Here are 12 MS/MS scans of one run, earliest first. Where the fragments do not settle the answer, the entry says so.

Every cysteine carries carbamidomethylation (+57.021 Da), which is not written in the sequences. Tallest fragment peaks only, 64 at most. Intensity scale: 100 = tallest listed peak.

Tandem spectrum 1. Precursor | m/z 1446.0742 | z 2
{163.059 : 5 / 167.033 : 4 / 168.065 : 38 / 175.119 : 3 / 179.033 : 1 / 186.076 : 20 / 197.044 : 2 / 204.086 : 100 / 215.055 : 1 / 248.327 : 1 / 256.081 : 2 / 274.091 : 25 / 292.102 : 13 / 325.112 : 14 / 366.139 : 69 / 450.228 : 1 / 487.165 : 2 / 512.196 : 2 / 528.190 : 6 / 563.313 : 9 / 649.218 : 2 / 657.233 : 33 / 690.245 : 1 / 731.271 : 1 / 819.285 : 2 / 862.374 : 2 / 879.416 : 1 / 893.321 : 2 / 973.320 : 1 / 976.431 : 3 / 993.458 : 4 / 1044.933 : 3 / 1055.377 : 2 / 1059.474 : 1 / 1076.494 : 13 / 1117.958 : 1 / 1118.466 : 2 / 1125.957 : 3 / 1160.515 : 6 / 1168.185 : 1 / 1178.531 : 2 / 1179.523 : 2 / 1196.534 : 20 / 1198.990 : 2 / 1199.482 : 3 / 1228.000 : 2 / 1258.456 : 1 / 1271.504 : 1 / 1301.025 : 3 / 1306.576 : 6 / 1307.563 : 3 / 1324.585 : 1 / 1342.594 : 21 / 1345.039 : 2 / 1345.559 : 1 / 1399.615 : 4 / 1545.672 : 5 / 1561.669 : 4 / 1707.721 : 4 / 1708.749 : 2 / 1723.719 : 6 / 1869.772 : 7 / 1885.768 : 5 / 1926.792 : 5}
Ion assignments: 175.119 -> y1, 450.228 -> y4, 563.313 -> y5, 879.416 -> y8, 862.374 -> y8-NH3, 168.065 -> ox HexNAc-2H2O, 186.076 -> ox HexNAc-H2O, 204.086 -> ox HexNAc, 274.091 -> ox NeuAc-H2O, 292.102 -> ox NeuAc, 366.139 -> ox HexHexNAc, 512.196 -> ox HexHexNAcFuc, 528.190 -> ox Hex2HexNAc, 657.233 -> ox HexHexNAcNeuAc, 993.458 -> Y0, 1196.534 -> Y1, 1342.594 -> Y1+Fuc, 1399.615 -> Y2, 1545.672 -> Y2+Fuc, 1561.669 -> Y3, 1723.719 -> Y4, 1885.768 -> Y5
Top hit: N(HexNAc4Hex4Fuc1NeuAc1)NSDISSTR
Confidence: 90%
Elemental formula: C110H183N19O70 | Calculated monoisotopic mass: 2890.1344 Da | Mass error: -0.2 ppm

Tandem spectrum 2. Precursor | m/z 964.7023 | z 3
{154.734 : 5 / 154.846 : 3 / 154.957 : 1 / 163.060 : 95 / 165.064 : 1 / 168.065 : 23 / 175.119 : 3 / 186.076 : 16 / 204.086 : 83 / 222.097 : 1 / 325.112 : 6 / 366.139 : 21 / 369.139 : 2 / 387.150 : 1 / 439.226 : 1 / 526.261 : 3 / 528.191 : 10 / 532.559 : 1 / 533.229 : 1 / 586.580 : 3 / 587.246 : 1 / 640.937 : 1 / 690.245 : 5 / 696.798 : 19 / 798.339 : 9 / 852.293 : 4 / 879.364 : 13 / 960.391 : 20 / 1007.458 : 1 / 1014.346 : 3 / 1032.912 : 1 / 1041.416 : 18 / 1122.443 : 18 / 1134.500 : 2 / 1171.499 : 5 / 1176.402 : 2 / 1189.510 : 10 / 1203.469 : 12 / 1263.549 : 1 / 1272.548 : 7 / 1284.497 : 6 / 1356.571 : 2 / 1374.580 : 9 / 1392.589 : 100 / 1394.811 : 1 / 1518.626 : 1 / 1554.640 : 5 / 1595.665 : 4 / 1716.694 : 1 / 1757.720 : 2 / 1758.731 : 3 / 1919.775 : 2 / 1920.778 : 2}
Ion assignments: 175.119 -> y1, 439.226 -> y3, 526.261 -> y4, 387.150 -> b3, 369.139 -> b3-H2O, 168.065 -> ox HexNAc-2H2O, 186.076 -> ox HexNAc-H2O, 204.086 -> ox HexNAc, 366.139 -> ox HexHexNAc, 528.191 -> ox Hex2HexNAc, 532.559 -> Y2^3, 586.580 -> Y3^3, 696.798 -> Y1^2, 798.339 -> Y2^2, 879.364 -> Y3^2, 960.391 -> Y4^2, 1041.416 -> Y5^2, 1189.510 -> Y0, 1392.589 -> Y1, 1595.665 -> Y2, 1757.720 -> Y3, 1919.775 -> Y4, 1758.731 -> Y3 13C, 1920.778 -> Y4 13C
Top hit: EEQYN(HexNAc2Hex8)STYR
Confidence: 90%
Elemental formula: C114H178N16O70 | Calculated monoisotopic mass: 2891.0861 Da | Mass error: -0.3 ppm

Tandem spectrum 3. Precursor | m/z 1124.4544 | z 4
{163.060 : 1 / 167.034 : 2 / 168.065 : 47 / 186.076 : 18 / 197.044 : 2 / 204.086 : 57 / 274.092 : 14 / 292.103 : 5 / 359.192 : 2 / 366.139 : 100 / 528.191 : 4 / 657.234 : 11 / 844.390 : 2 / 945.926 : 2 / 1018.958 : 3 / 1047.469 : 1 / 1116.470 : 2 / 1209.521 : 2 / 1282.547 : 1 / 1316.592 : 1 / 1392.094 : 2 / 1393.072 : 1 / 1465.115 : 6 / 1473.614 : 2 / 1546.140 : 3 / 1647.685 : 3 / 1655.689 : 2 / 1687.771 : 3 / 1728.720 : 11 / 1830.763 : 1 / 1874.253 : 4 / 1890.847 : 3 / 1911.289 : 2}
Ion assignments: 359.192 -> y3, 1116.470 -> y10, 1316.592 -> y12, 168.065 -> ox HexNAc-2H2O, 186.076 -> ox HexNAc-H2O, 204.086 -> ox HexNAc, 366.139 -> ox HexHexNAc, 528.191 -> ox Hex2HexNAc, 844.390 -> Y0^2, 945.926 -> Y1^2, 1018.958 -> Y1+Fuc^2, 1047.469 -> Y2^2, 1209.521 -> Y4^2, 1687.771 -> Y0, 1890.847 -> Y1
Top hit: NASVSISHNSCTAPDK plus an N-glycan near 2807 Da; its composition is open
Confidence: 90%

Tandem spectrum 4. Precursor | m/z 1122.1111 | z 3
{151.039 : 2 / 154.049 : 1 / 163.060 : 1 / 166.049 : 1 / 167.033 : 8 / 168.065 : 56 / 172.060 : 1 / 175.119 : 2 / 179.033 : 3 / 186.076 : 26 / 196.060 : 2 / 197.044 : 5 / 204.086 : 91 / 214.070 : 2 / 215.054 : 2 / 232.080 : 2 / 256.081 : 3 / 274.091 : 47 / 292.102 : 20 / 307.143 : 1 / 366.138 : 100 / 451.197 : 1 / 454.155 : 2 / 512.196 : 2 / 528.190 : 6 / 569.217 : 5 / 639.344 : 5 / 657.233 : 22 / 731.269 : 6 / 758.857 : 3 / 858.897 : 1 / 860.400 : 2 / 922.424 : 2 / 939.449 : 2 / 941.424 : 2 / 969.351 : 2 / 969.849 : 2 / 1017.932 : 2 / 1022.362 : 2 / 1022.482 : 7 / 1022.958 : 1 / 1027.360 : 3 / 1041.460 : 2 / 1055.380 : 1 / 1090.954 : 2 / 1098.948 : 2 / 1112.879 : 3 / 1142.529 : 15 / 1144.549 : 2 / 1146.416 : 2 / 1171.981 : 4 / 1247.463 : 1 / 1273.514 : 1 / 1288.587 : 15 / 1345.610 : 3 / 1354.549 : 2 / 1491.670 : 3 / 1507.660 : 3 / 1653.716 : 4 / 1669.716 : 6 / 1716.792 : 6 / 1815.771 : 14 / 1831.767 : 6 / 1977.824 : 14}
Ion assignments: 175.119 -> y1, 639.344 -> y5, 168.065 -> ox HexNAc-2H2O, 186.076 -> ox HexNAc-H2O, 204.086 -> ox HexNAc, 274.091 -> ox NeuAc-H2O, 292.102 -> ox NeuAc, 366.138 -> ox HexHexNAc, 512.196 -> ox HexHexNAcFuc, 528.190 -> ox Hex2HexNAc, 657.233 -> ox HexHexNAcNeuAc, 939.449 -> Y0, 1142.529 -> Y1, 1288.587 -> Y1+Fuc, 1345.610 -> Y2, 1491.670 -> Y2+Fuc, 1507.660 -> Y3, 1669.716 -> Y4, 1831.767 -> Y5
Top hit: AN(HexNAc5Hex6Fuc1NeuAc1)DTSYIR
Confidence: 90%
Elemental formula: C132H214N18O82 | Calculated monoisotopic mass: 3363.3129 Da | Mass error: -0.4 ppm

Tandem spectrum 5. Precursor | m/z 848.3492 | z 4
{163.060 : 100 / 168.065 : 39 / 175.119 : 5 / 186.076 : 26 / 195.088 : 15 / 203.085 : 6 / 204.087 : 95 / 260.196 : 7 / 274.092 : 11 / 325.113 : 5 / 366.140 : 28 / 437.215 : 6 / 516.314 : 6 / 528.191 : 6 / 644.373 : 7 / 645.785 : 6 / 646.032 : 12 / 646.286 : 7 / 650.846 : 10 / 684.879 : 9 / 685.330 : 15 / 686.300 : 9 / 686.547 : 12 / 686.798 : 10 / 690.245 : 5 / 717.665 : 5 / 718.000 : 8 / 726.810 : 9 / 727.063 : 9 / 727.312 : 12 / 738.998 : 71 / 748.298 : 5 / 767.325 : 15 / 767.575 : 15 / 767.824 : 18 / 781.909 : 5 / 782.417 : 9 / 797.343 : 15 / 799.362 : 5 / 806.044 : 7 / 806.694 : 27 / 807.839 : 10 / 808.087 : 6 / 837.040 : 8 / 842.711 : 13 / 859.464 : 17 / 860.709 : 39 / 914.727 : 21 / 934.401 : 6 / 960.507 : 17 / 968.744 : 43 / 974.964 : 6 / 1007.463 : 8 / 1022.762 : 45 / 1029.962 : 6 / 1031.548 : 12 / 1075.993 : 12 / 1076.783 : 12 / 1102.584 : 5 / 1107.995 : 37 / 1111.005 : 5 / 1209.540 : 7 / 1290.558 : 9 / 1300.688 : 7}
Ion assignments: 175.119 -> y1, 195.088 -> b2, 437.215 -> b4, 797.343 -> b8, 934.401 -> b9, 686.300 -> b13-H2O^2, 168.065 -> ox HexNAc-2H2O, 186.076 -> ox HexNAc-H2O, 204.087 -> ox HexNAc, 366.140 -> ox HexHexNAc, 528.191 -> ox Hex2HexNAc, 645.785 -> Y3^4, 726.810 -> Y5^4, 738.998 -> Y1^3, 806.694 -> Y2^3, 860.709 -> Y3^3, 914.727 -> Y4^3, 968.744 -> Y5^3, 1107.995 -> Y1^2, 1209.540 -> Y2^2, 1290.558 -> Y3^2, 646.032 -> Y3^4 13C, 646.286 -> Y3^4 13C2, 686.798 -> b13-H2O^2 13C, 727.063 -> Y5^4 13C, 727.312 -> Y5^4 13C2
Top hit: HGLESASDHHGNFSITM(ox)R plus an N-glycan near 1378 Da; its composition is open
Confidence: 90%

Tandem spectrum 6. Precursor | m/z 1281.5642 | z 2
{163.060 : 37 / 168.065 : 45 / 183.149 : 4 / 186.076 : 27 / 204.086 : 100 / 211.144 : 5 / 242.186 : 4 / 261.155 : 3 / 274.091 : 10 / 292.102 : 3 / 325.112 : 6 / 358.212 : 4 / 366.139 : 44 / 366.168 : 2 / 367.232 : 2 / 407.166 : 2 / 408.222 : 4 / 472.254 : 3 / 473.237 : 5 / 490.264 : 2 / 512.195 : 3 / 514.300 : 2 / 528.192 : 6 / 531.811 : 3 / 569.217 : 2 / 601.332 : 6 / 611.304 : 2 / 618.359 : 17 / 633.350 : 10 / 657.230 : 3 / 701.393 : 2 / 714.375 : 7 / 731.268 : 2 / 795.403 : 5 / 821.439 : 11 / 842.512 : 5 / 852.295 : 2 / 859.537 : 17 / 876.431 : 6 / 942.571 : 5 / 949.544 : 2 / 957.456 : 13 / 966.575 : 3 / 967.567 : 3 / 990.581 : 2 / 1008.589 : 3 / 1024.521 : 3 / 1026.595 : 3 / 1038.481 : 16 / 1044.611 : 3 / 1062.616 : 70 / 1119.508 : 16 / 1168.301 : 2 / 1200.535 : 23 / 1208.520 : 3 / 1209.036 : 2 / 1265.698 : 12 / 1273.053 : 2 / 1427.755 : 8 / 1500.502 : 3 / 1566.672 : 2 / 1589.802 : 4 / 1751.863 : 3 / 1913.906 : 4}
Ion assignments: 261.155 -> y2, 408.222 -> y3, 618.359 -> y5, 242.186 -> b2, 601.332 -> y5-NH3, 168.065 -> ox HexNAc-2H2O, 186.076 -> ox HexNAc-H2O, 204.086 -> ox HexNAc, 366.139 -> ox HexHexNAc, 528.192 -> ox Hex2HexNAc, 531.811 -> Y1^2, 633.350 -> Y2^2, 714.375 -> Y3^2, 795.403 -> Y4^2, 859.537 -> Y0, 876.431 -> Y5^2, 1062.616 -> Y1, 1265.698 -> Y2, 1427.755 -> Y3, 1589.802 -> Y4, 1751.863 -> Y5, 183.149 -> int(PL-CO), 211.144 -> int(PL), 358.212 -> int(PLF), 472.254 -> int(PLFN)
Top hit: LKPLFNK carrying about 1703 Da of N-glycan of unsettled composition
Confidence: 90%

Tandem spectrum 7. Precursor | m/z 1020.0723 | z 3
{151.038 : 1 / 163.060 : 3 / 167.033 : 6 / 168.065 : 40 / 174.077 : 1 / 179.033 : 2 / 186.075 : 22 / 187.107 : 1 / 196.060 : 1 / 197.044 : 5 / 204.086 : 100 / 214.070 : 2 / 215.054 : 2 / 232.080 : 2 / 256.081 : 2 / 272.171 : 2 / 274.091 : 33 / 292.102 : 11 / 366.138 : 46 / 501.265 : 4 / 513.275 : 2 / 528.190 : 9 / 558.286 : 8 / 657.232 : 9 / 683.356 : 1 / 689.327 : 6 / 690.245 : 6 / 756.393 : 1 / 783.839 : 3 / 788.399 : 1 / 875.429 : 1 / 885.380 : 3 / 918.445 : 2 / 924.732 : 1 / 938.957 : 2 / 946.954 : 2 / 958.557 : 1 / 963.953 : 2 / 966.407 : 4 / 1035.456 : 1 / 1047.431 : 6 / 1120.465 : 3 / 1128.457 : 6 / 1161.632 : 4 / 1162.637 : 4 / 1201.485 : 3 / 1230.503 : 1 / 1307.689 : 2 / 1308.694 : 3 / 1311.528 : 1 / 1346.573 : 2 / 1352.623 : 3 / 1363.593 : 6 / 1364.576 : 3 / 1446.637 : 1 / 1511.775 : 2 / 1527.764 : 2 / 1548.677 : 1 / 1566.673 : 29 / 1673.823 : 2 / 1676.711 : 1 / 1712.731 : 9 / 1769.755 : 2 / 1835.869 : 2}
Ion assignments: 501.265 -> y4, 558.286 -> y5, 689.327 -> y6, 788.399 -> y7, 875.429 -> y8, 1035.456 -> y9, 187.107 -> a2, 168.065 -> ox HexNAc-2H2O, 186.075 -> ox HexNAc-H2O, 204.086 -> ox HexNAc, 274.091 -> ox NeuAc-H2O, 292.102 -> ox NeuAc, 366.138 -> ox HexHexNAc, 528.190 -> ox Hex2HexNAc, 657.232 -> ox HexHexNAcNeuAc, 783.839 -> Y1^2, 885.380 -> Y2^2, 966.407 -> Y3^2, 1047.431 -> Y4^2, 1128.457 -> Y5^2, 1363.593 -> Y0, 1566.673 -> Y1, 1712.731 -> Y1+Fuc, 1769.755 -> Y2
Top hit: DVN(HexNAc3Hex4Fuc1NeuAc1)CSVMGPQEK
Confidence: 90%
Elemental formula: C119H196N20O68S2 | Calculated monoisotopic mass: 3057.1935 Da | Mass error: +0.5 ppm

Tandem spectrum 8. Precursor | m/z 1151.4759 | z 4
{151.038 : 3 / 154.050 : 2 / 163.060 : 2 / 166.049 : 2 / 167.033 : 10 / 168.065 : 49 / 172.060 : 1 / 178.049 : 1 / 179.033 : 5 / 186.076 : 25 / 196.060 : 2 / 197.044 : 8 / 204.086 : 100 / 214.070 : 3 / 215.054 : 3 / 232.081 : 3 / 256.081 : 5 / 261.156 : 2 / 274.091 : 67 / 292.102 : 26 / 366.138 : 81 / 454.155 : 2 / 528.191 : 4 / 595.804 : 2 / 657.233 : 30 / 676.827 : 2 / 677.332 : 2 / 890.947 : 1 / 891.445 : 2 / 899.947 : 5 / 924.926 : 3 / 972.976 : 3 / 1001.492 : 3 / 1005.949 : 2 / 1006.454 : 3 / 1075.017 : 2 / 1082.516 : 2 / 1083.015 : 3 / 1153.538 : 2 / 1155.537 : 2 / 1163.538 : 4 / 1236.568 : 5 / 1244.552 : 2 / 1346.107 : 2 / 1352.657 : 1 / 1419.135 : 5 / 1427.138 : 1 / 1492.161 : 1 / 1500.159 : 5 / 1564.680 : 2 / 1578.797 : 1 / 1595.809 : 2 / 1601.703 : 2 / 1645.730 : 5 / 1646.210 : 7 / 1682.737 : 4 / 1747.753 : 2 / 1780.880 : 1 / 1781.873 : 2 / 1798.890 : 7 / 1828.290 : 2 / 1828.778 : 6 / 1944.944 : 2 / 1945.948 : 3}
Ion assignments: nothing assigned
Top hit: no reliable match

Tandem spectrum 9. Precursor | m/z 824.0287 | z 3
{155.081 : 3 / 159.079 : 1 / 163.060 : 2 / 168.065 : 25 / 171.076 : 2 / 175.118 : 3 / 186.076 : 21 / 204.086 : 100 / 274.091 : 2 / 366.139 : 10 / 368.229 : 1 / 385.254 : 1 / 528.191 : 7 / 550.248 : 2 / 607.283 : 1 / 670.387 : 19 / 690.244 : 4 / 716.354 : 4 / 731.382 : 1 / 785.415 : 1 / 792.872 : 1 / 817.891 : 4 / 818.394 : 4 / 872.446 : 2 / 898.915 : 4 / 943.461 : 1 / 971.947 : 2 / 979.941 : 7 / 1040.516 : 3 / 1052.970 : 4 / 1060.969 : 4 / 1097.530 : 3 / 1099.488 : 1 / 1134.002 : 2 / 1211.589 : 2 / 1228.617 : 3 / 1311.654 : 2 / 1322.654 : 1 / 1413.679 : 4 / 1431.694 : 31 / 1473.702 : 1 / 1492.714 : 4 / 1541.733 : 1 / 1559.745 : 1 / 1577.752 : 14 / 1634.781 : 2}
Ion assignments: 175.118 -> y1, 385.254 -> y3, 670.387 -> y6, 785.415 -> y7, 872.446 -> y8, 368.229 -> y3-NH3, 168.065 -> ox HexNAc-2H2O, 186.076 -> ox HexNAc-H2O, 204.086 -> ox HexNAc, 366.139 -> ox HexHexNAc, 528.191 -> ox Hex2HexNAc, 716.354 -> Y1^2, 817.891 -> Y2^2, 898.915 -> Y3^2, 979.941 -> Y4^2, 1060.969 -> Y5^2, 1228.617 -> Y0, 1431.694 -> Y1, 1577.752 -> Y1+Fuc, 1634.781 -> Y2, 818.394 -> Y2^2 13C
Top hit: EN(HexNAc3Hex3Fuc1)ISDPTSPLR
Confidence: 90%
Elemental formula: C99H164N18O54 | Calculated monoisotopic mass: 2469.0640 Da | Mass error: +0.1 ppm

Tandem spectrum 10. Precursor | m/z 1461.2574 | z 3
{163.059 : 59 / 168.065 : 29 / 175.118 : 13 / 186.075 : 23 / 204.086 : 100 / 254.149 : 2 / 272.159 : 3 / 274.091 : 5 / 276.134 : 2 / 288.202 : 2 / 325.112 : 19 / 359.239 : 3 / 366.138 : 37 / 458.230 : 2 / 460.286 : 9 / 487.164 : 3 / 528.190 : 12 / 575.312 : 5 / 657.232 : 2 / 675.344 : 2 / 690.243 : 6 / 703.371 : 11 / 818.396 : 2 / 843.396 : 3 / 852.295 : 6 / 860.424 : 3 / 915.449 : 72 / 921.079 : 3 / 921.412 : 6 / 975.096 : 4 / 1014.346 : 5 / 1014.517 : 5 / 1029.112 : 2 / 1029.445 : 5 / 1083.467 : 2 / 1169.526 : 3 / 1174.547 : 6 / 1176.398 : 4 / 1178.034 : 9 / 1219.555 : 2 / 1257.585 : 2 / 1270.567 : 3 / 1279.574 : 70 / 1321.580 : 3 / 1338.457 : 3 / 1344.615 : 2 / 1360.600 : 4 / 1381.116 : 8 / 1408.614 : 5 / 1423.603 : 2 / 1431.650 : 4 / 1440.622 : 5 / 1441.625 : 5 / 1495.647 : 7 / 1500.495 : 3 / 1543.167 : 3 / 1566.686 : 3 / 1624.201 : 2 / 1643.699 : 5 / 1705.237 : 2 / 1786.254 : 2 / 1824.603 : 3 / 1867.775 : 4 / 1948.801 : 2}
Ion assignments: 175.118 -> y1, 288.202 -> y2, 359.239 -> y3, 460.286 -> y4, 575.312 -> y5, 703.371 -> y6, 818.396 -> y7, 915.449 -> y8, 458.230 -> y8^2, 1014.517 -> y9, 1174.547 -> y10, 1321.580 -> y11, 1408.614 -> y12, 1495.647 -> y13, 1566.686 -> y14, 272.159 -> b3, 675.344 -> b6, 860.424 -> b8, 1440.622 -> b13, 1257.585 -> y11-CH4SO, 1344.615 -> y12-CH4SO, 1431.650 -> y13-CH4SO, 254.149 -> b3-H2O, 843.396 -> b8-NH3, 1423.603 -> b13-NH3, 168.065 -> ox HexNAc-2H2O, 186.075 -> ox HexNAc-H2O, 204.086 -> ox HexNAc, 366.138 -> ox HexHexNAc, 528.190 -> ox Hex2HexNAc, 921.079 -> Y2^3, 975.096 -> Y3^3, 1029.112 -> Y4^3, 1178.034 -> Y0^2, 1279.574 -> Y1^2, 1381.116 -> Y2^2, 1543.167 -> Y4^2, 1624.201 -> Y5^2, 276.134 -> int(FQ), 921.412 -> Y2^3 13C, 1029.445 -> Y4^3 13C, 1441.625 -> b13 13C
Top hit: GLTFQQNASSM(ox)CVPDQDTAIR with an N-glycan of about 2027 Da, composition not settled
Confidence: 90%

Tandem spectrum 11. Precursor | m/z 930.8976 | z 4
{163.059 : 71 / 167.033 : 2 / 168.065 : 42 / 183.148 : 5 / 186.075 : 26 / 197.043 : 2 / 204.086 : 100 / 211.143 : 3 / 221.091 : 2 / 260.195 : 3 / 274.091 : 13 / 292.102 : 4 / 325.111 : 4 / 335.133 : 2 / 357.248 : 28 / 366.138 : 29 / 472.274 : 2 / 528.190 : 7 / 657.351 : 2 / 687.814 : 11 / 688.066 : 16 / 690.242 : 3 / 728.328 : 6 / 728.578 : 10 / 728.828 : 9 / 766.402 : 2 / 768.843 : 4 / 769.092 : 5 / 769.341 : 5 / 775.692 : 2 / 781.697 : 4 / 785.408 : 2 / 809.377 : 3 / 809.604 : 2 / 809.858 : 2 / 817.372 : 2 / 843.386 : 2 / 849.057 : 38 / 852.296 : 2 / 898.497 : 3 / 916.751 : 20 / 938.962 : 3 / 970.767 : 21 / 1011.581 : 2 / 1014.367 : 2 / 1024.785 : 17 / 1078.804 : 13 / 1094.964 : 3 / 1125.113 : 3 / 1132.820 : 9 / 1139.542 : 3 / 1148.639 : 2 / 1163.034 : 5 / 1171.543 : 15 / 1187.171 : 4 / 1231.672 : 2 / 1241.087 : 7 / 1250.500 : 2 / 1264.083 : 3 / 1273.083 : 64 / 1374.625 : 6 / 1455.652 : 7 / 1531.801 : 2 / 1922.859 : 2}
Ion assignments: 260.195 -> y2, 357.248 -> y3, 472.274 -> y4, 657.351 -> y6, 785.408 -> y7, 898.497 -> y8, 1011.581 -> y9, 1148.639 -> y10, 1531.801 -> y13, 766.402 -> y13^2, 938.962 -> y16^2, 221.091 -> b2, 335.133 -> b3, 1231.672 -> y11-CH4SO, 168.065 -> ox HexNAc-2H2O, 186.075 -> ox HexNAc-H2O, 204.086 -> ox HexNAc, 366.138 -> ox HexHexNAc, 528.190 -> ox Hex2HexNAc, 687.814 -> Y2^4, 728.328 -> Y3^4, 768.843 -> Y4^4, 849.057 -> Y1^3, 916.751 -> Y2^3, 970.767 -> Y3^3, 1024.785 -> Y4^3, 1078.804 -> Y5^3, 1171.543 -> Y0^2, 1273.083 -> Y1^2, 1374.625 -> Y2^2, 1455.652 -> Y3^2, 183.148 -> int(PL-CO), 211.143 -> int(PL), 688.066 -> Y2^4 13C, 728.578 -> Y3^4 13C, 728.828 -> Y3^4 13C2, 769.092 -> Y4^4 13C, 769.341 -> Y4^4 13C2
Top hit: YGNMTEDHVM(ox)HLLQNADPLK with an N-glycan of about 1378 Da, composition not settled
Confidence: 90%

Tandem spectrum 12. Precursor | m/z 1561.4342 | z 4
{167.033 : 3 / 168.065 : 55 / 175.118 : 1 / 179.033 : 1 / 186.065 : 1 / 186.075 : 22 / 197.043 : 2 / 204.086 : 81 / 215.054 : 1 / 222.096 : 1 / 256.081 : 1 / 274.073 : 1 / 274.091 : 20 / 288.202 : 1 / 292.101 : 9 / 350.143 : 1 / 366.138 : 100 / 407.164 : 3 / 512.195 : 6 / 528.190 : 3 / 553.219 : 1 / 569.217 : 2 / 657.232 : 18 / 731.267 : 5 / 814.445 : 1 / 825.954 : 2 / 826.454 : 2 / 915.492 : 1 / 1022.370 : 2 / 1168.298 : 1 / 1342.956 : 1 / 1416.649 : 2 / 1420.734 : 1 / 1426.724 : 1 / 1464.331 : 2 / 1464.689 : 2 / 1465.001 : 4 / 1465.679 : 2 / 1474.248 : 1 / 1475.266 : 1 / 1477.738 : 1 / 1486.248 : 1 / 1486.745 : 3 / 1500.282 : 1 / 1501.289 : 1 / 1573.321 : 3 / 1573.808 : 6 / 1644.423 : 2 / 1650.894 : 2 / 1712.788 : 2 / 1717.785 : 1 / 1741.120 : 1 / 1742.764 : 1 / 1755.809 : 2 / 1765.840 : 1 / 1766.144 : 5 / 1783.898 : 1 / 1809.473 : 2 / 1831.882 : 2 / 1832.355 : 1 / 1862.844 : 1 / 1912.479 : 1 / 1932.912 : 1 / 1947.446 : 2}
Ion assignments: 175.118 -> y1, 288.202 -> y2, 814.445 -> y7, 915.492 -> y8, 1650.894 -> y15, 825.954 -> y15^2, 168.065 -> ox HexNAc-2H2O, 186.075 -> ox HexNAc-H2O, 204.086 -> ox HexNAc, 274.091 -> ox NeuAc-H2O, 292.101 -> ox NeuAc, 366.138 -> ox HexHexNAc, 512.195 -> ox HexHexNAcFuc, 528.190 -> ox Hex2HexNAc, 657.232 -> ox HexHexNAcNeuAc, 1500.282 -> Y1^2, 1573.321 -> Y1+Fuc^2, 826.454 -> y15^2 13C
Top hit: RSNYTPITNVPPEVTVLTNSPVELR, glycosylated (about 3446 Da of glycan, composition uncertain)
Confidence: 90%

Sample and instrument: The digesting enzyme was trypsin. Fragmented using HCD.